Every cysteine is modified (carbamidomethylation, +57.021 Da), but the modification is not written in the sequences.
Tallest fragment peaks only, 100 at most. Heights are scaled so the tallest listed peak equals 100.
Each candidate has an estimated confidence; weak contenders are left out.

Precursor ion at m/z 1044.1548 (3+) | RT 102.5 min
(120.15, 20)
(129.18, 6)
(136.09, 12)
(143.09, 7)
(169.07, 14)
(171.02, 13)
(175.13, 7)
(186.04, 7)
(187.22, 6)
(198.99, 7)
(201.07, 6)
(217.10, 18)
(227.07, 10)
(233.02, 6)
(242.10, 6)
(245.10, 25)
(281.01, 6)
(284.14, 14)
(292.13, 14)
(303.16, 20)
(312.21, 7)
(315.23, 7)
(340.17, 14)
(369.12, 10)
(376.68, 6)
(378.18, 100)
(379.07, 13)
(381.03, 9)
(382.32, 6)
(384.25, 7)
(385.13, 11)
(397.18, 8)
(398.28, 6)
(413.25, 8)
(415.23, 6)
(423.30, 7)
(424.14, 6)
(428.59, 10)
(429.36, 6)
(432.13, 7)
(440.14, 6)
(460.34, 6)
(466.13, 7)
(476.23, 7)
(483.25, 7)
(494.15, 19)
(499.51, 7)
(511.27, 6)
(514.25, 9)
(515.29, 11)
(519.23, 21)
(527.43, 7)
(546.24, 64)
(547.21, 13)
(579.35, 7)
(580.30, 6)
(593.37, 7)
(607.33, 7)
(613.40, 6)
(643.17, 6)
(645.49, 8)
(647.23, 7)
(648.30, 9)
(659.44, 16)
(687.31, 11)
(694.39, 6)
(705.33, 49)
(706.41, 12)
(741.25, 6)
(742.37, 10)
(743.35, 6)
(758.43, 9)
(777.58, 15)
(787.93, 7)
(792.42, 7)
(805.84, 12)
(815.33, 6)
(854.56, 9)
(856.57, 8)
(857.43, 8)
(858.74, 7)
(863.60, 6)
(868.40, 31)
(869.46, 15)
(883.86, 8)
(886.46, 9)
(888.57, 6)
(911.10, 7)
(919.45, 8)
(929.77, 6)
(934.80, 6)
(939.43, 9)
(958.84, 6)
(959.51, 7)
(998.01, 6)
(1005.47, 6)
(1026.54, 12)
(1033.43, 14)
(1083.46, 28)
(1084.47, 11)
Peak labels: 175.13 = y1 +R | 303.16 = y2 +Q | 432.13 = y3 +E | 519.23 = y4 +S | 648.30 = y5 +E | 705.33 = y6 +G | 868.40 = y7 +Y | 939.43 = y8 +A | 1026.54 = y9 +S | 1083.46 = y10 +G | 777.58 = y14^2 | 805.84 = y15^2 +G | 919.45 = y17^2 +IN | 171.02 = b2 +AV | 242.10 = b3 +A | 687.31 = b7 | 758.43 = b8 +A | 886.46 = b9 +Q | 1033.43 = b10 +F | 415.23 = y3-NH3 | 741.25 = b8-NH3 | 143.09 = a2 | 120.15 = immonium F | 136.09 = immonium Y | 706.41 = y6 iso1 | 869.46 = y7 iso1 | 1084.47 = y10 iso1
Likeliest peptide: AVANESDAQFFLINGPEIMGSAYGESEQR - 99%
PTMs: none; Molecular formula: C135H204N36O48S; Calculated monoisotopic mass: 3129.4349 Da; Mass error: +2.4 ppm; Neutral mass: 3129.443 Da

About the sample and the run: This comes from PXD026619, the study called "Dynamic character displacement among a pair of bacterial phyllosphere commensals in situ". The study's record names Rhizobium sp. Leaf68 and Sphingomonas sp. Leaf257. The protease used was trypsin. Which instrument and fragmentation? Orbitrap Fusion and HCD. Fragments were measured at unit resolution, so match them within 0.5 m/z.